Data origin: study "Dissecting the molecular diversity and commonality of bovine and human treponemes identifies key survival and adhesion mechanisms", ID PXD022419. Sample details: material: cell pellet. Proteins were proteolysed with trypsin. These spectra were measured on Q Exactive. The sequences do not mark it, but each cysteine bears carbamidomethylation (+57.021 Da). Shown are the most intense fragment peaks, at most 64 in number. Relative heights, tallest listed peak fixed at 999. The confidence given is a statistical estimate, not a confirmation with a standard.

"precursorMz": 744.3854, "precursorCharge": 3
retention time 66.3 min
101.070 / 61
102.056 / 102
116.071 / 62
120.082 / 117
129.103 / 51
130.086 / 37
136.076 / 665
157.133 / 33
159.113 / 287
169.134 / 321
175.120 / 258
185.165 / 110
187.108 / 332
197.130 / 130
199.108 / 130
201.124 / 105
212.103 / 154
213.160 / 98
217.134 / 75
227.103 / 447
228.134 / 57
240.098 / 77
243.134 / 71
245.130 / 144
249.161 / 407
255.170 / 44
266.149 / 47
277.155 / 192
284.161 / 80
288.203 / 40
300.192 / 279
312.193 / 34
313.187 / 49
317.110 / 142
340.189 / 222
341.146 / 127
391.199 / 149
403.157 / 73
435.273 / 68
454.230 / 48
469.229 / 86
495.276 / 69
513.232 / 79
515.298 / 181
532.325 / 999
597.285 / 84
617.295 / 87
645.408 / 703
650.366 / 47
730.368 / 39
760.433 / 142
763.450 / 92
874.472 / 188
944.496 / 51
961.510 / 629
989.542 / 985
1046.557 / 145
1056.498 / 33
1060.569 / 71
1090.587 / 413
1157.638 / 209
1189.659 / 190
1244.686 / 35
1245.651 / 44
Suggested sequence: YLNPEIEQSPVSNDIPFIR (prob. 99%)
Elemental formula: C101H155N25O32; Explained intensity: 68%; Bonds covered: 14 of 18; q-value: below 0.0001; Neutral mass: 2230.134 Da; Order taken from the database: Y1-L2, P4-E5, E7-S9
What each peak is:
101.070 immonium Q
102.056 immonium E
120.082 immonium F
136.076 immonium Y
169.134 internal PV-CO
175.120 y(1)
197.130 internal PV
199.108 internal PE-CO
212.103 internal NP
217.134 internal PF-CO
227.103 internal PE
228.134 internal LN
243.134 internal EI
245.130 internal PF
249.161 a(2)
266.149 internal SPV-H2O
277.155 b(2)
284.161 internal SPV
288.203 y(2)
317.110 internal SND
340.189 internal PEI
341.146 internal NPE
391.199 b(3)
435.273 y(3)
454.230 internal LNPE
469.229 internal PEIE
513.232 internal PVSND
515.298 y(4)-NH3
532.325 y(4)
597.285 internal PEIEQ
617.295 b(5)
645.408 y(5)
730.368 b(6)
760.433 y(6)
874.472 y(7)
944.496 y(8)-NH3
961.510 y(8)
1056.498 b(9)-H2O
1060.569 y(9)
1157.638 y(10)
Another precursor seems to contribute: SVIVTPEILNTFR (2+), giving b(2) 187.108, b(3) 300.192, y(5) 650.366, y(6) 763.450, y(8) 989.542, y(9) 1090.587, y(10) 1189.659